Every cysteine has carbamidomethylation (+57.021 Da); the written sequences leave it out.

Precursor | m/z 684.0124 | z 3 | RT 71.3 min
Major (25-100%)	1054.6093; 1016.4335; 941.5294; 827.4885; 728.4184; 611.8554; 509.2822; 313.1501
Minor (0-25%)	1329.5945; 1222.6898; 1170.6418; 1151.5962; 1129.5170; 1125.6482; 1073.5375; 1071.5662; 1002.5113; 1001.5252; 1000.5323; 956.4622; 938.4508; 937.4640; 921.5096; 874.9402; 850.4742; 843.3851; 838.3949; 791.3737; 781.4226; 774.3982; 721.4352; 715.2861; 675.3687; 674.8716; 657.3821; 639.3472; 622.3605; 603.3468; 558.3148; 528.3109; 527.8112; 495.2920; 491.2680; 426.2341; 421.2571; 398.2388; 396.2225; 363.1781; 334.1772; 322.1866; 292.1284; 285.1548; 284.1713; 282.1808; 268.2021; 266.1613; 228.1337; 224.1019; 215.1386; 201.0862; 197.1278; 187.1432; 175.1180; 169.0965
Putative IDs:
#1 [Acetyl]-MKPGATGESDLAEVLPQHK [90%]
PTMs: acetylation on the N-terminus; Chemical formula: C88H144N24O30S; Share of listed intensity explained: 26%; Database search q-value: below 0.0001; Protein: Acyl-CoA dehydrogenase family member 11 (ACAD11, Q709F0); Residues: 1-19; Species: Homo sapiens; Neutral mass: 2049.015 Da
Peaks accounted for:
509.2822 y4
1016.4335 b10
850.4742 y7
284.1713 y2
921.5096 y8
721.4352 y6
874.9402 y17²⁺
622.3605 y5
1329.5945 b13
1129.5170 b11
266.1613 y2-H2O
491.2680 y4-H2O
363.1781 internal PQH
Probably co-isolated: GSPAINVAVHVFR [z=2] - y1 175.1180, b4 313.1501, y2 322.1866, y3 421.2571, b5 426.2341, y4 558.3148, b7 639.3472, y5 657.3821, y6 728.4184, y7 827.4885, y8 941.5294, y9 1054.6093, y10 1125.6482

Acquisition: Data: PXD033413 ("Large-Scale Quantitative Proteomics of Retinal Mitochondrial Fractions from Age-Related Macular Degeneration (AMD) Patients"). The biological source of the sample is Homo sapiens. Conditions of this sample: material: retinal pigment epithelium, organelle-enriched fraction; clinical group: early AMD (Minnesota Grading System stage 2). Digestion enzyme: trypsin. The instrument was Orbitrap Fusion Lumos.